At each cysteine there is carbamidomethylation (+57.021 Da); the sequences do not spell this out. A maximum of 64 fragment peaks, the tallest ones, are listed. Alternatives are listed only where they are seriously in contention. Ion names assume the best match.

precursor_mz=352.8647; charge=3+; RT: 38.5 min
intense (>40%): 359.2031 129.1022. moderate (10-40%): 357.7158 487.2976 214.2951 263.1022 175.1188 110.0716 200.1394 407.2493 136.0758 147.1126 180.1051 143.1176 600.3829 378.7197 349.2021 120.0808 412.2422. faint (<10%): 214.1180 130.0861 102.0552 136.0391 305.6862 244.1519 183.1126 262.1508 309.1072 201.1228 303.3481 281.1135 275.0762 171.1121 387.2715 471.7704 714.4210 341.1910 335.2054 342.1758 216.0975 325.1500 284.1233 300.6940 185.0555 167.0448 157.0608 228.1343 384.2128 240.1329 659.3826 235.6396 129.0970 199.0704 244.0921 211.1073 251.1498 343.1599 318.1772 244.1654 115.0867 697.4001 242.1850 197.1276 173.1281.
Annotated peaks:
359.2031 → y3
357.7158 → y6++
487.2976 → y4
175.1188 → y1
200.1394 → int(NI-CO)
407.2493 → y7++
180.1051 → y3++
600.3829 → y5
349.2021 → y6-NH3++
214.1180 → int(VN)
102.0552 → immonium E
244.1519 → y4++
262.1508 → y2
471.7704 → y8++
714.4210 → y6
341.1910 → y3-H2O
342.1758 → y3-NH3
216.0975 → a2
325.1500 → b3-H2O
300.6940 → y5++
228.1343 → int(NI)
235.6396 → y4-NH3++
244.0921 → b2
343.1599 → b3
697.4001 → y6-NH3
242.1850 → int(IK)
Sequences that fit:
- NEVNIKPSR [0.99]
Molecular formula: C44H77N15O15
Error: -0.1 ppm
Explained intensity: 51%
Bonds covered: 8 of 8
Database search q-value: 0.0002
Neutral mass: 1055.572 Da
Stretches of unproven order: none

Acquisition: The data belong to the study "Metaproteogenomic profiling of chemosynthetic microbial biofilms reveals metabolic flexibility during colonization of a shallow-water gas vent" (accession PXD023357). Enzyme used for proteolysis: trypsin.